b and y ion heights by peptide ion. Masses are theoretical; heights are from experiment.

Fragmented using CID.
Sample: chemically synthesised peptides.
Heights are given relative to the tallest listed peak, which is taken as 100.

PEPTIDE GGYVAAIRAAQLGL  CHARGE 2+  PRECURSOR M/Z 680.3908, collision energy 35
278.114	2	b3
302.207	19	y3
377.182	3	b4
394.724	2	b8^2+
430.266	30	y4
448.219	4	b5
465.761	3	b10^2+
501.303	6	y5
519.256	11	b6
529.791	48	b11^2+
541.838	1	y11^2+
572.340	19	y6
586.333	89	b12^2+
614.844	100	b13^2+
623.369	4	y12^2+
632.340	14	b7
651.880	25	y13^2+
728.441	20	y7
788.441	22	b8
841.525	13	y8
859.478	12	b9
912.562	11	y9
930.516	63	b10
983.600	10	y10
1058.574	66	b11
1171.658	3	b12

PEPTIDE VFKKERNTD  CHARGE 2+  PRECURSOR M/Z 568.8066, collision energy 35
247.144	7	b2
375.239	7	b3
394.742	3	b6^2+
445.738	100	y7^2+
451.764	15	b7^2+
502.288	22	b8^2+
503.334	11	b4
505.237	20	y4
519.272	57	y8^2+
632.377	9	b5
634.279	53	y5
762.374	74	y6
788.478	7	b6
890.469	28	y7

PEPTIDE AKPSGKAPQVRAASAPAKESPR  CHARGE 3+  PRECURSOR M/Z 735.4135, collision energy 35
359.204	3	y3
640.378	9	b7
687.378	37	y6
710.905	6	b15^2+
782.931	20	y15^2+
784.431	6	y7
818.450	20	y16^2+
882.497	6	y17^2+
911.008	11	y18^2+
923.518	6	b19^2+
954.524	9	y19^2+
1003.051	100	y20^2+

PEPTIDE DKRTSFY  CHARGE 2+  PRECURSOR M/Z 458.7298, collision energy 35
182.081	23	y1
244.129	1	b2
329.150	15	y2
337.169	5	y5^2+
368.193	26	b6^2+
400.230	6	b3
401.216	100	y6^2+
416.182	1	y3
501.278	6	b4
517.229	1	y4
588.310	9	b5
673.330	16	y5
735.378	31	b6

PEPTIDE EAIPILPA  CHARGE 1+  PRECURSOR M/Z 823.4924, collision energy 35
300.192	1	y3
510.329	30	y5
524.308	18	b5
623.413	2	y6
637.392	100	b6
734.445	1	b7

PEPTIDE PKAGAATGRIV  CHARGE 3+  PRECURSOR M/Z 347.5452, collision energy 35
226.155	21	b2
248.648	26	b6^2+
273.174	84	y5^2+
299.171	37	b7^2+
308.692	32	y6^2+
405.733	5	b9^2+
425.251	16	b5
444.293	100	y4
462.275	26	b10^2+
472.288	11	y10^2+
496.288	32	b6
545.341	58	y5

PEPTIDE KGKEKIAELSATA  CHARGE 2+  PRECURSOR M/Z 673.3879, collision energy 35
314.219	4	b3
443.261	3	b4
462.256	3	y5
499.306	8	b9^2+
542.822	13	b10^2+
571.356	6	b5
578.340	45	b11^2+
580.830	2	y11^2+
591.298	2	y6
609.340	7	y12^2+
628.864	100	b12^2+
662.336	1	y7
684.440	6	b6
755.477	9	b7
775.420	1	y8
884.520	13	b8
903.515	3	y9
997.604	16	b9
1032.557	3	y10
1084.636	6	b10
1155.673	6	b11
1217.674	5	y12

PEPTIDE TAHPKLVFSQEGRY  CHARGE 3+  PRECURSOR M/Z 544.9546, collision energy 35
182.081	4	y1
310.151	31	b3
326.656	4	y5^2+
338.182	4	y2
370.172	6	y6^2+
374.229	10	b7^2+
395.204	29	y3
443.706	10	y7^2+
447.763	17	b8^2+
491.279	12	b9^2+
524.246	46	y4
535.299	8	b5
555.309	2	b10^2+
613.830	2	y10^2+
619.830	12	b11^2+
648.383	2	b6
652.305	23	y5
662.356	100	y11^2+
726.391	17	b13^2+
730.886	38	y12^2+
739.337	33	y6
747.451	15	b7
886.405	12	y7
894.520	8	b8

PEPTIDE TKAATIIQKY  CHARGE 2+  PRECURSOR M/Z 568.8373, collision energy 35
182.081	20	y1
230.150	23	b2
301.187	9	b3
310.176	22	y2
372.224	13	b4
414.253	3	b8^2+
438.235	12	y3
454.266	4	y8^2+
473.272	10	b5
478.300	30	b9^2+
518.313	9	y9^2+
551.319	38	y4
586.356	20	b6
664.403	15	y5
699.440	28	b7
765.451	23	y6
827.499	46	b8
836.488	29	y7
907.525	100	y8
955.594	15	b9

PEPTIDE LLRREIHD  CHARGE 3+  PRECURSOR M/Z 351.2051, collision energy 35
134.045	11	y1
270.192	4	b4^2+
271.104	3	y2
334.714	21	b5^2+
383.277	2	b3
384.188	3	y3
391.256	11	b6^2+
413.220	1	y6^2+
459.785	100	b7^2+
469.762	4	y7^2+

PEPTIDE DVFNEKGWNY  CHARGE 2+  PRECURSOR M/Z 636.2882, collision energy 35
182.081	4	y1
215.103	11	b2
296.124	27	y2
362.171	9	b3
455.706	3	y7^2+
476.214	6	b4
482.203	3	y3
488.730	5	b8^2+
529.241	100	y8^2+
539.225	5	y4
545.751	59	b9^2+
578.775	2	y9^2+
605.257	29	b5
667.320	13	y5
733.352	5	b6
790.373	4	b7
796.362	15	y6
910.405	26	y7
976.452	51	b8
1057.474	36	y8
1090.495	24	b9

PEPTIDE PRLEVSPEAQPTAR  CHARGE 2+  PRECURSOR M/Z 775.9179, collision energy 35
246.156	3	y2
254.161	15	b2
347.204	1	y3
367.245	4	b3
435.227	1	y8^2+
444.257	22	y4
454.745	2	b8^2+
478.743	2	y9^2+
490.264	4	b9^2+
496.288	41	b4
528.278	1	y10^2+
554.293	9	b10^2+
572.315	6	y5
592.799	1	y11^2+
595.356	16	b5
602.820	2	b11^2+
643.352	100	y6
649.341	1	y12^2+
653.344	4	b12^2+
682.388	19	b6
688.862	3	b13^2+
727.392	15	y13^2+
869.448	66	y8
908.484	91	b8
956.480	71	y9
979.521	16	b9
1055.548	73	y10
1107.579	77	b10
1184.591	20	y11
1297.675	59	y12
1305.680	4	b12
1376.717	22	b13